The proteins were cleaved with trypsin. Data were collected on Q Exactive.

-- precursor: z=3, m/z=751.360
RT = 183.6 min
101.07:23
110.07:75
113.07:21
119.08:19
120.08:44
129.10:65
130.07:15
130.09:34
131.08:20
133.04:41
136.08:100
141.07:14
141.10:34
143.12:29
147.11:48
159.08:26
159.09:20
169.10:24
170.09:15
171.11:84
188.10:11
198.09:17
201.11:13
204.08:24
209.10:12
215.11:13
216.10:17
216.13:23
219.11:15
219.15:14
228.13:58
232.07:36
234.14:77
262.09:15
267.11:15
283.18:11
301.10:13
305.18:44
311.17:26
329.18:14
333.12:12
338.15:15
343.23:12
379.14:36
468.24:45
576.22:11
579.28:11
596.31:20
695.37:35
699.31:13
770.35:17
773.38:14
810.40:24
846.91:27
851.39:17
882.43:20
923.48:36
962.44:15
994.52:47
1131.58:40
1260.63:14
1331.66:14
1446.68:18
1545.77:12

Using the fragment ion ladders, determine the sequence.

Charge 3+ and m/z 751.360 put the neutral mass of the precursor at 2251.058 Da.

y series, C-terminal end first, starting from the mass of water plus a proton (19.018):
y1 147.11: +128.09 = K
y2 234.14: +87.03 = S
y3 305.18: +71.04 = A
y4 468.24: +163.06 = Y
y5 596.31: +128.07 = Q
y6 695.37: +99.06 = V
y7 810.40: +115.03 = D
y8 923.48: +113.08 = L/I
y9 994.52: +71.04 = A
y10 1131.58: +137.06 = H
y11 1260.63: +129.05 = E
y12 1331.66: +71.03 = A
y13 1446.68: +115.02 = D
Whole peptide (MH+) minus the last y ion: 805.39 = an unread stretch

b ions, from the N-terminus, starting at a proton (1.007):
b2 171.11: +170.10 = a gap, perhaps A + V, or G + L/I
b3 228.13: +57.02 = G
b4 329.18: +101.05 = T

From b 329.18, y 1446.68 and the neutral mass: 477.21 = an unread stretch

Sequence with mass gaps: [gap 170.10]GT[gap 477.21]DAEHALDVQYASK. L is written for L/I.

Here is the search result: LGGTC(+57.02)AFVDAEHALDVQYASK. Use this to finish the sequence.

170.10: LG, 170.106 by calculation
477.21: C(+57.02)AFV, 477.205 by calculation
Total: 2251.058 Da calculated, 2251.058 Da from the precursor.

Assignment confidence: firm
Annotated peaks: 147.11 y1, 234.14 y2, 305.18 y3, 468.24 y4, 596.31 y5, 695.37 y6, 810.40 y7, 923.48 y8, 994.52 y9, 1131.58 y10, 1260.63 y11, 1331.66 y12, 1446.68 y13, 773.38 y14++, 846.91 y15++, 882.43 y16++, 962.44 y17++, 171.11 b2, 228.13 b3, 329.18 b4, 129.10 y1-H2O, 130.09 y1-NH3, 216.13 y2-H2O, 579.28 y5-NH3, 311.17 b4-H2O, 770.35 b15-H2O++, 143.12 a2, 131.08 internal GT-CO, 141.07 internal GT-H2O, 159.08 internal GT, 198.09 internal GGT-H2O, 204.08 internal C(+57.02)A-CO, 209.10 internal HA, 216.10 internal GGT, 219.11 internal AF, 232.07 internal C(+57.02)A, 262.09 internal TC(+57.02), 267.11 internal EH, 333.12 internal TC(+57.02)A, 338.15 internal AEH, 379.14 internal C(+57.02)AF, 101.07 imm Q, 110.07 imm H, 120.08 imm F, 133.04 imm C(cam), 136.08 imm Y